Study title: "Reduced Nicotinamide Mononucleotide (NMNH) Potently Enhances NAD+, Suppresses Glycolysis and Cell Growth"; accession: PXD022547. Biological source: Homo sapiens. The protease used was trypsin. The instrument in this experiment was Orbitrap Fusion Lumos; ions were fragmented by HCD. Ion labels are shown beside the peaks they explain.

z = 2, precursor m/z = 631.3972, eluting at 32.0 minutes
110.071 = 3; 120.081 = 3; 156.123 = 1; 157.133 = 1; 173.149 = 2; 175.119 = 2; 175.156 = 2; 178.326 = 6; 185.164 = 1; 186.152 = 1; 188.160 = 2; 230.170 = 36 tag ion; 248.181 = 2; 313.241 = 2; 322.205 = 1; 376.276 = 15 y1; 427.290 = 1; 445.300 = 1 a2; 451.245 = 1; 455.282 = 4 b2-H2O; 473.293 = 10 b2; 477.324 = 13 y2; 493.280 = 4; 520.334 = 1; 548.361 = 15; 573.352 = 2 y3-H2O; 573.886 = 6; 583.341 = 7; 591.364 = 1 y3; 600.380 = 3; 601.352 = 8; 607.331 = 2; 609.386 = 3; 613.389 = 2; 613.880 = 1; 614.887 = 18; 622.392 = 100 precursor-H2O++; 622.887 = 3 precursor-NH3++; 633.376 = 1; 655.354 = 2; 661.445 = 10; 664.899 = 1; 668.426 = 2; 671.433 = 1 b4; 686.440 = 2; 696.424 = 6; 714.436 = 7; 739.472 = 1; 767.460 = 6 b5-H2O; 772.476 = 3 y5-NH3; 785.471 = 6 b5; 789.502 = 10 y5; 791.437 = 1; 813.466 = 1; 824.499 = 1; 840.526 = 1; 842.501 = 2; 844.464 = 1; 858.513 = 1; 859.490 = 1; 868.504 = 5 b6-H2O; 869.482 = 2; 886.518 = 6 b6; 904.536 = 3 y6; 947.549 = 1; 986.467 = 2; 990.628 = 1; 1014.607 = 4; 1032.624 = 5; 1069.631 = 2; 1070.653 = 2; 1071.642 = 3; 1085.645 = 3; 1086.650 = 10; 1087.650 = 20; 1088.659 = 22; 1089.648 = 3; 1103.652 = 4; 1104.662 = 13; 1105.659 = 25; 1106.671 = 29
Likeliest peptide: (tmt)-KDVVNTK(tmt) (confidence 0.25); else K(tmt)DVVNTK(tmt) (confidence 0.15); else other (confidence 0.60)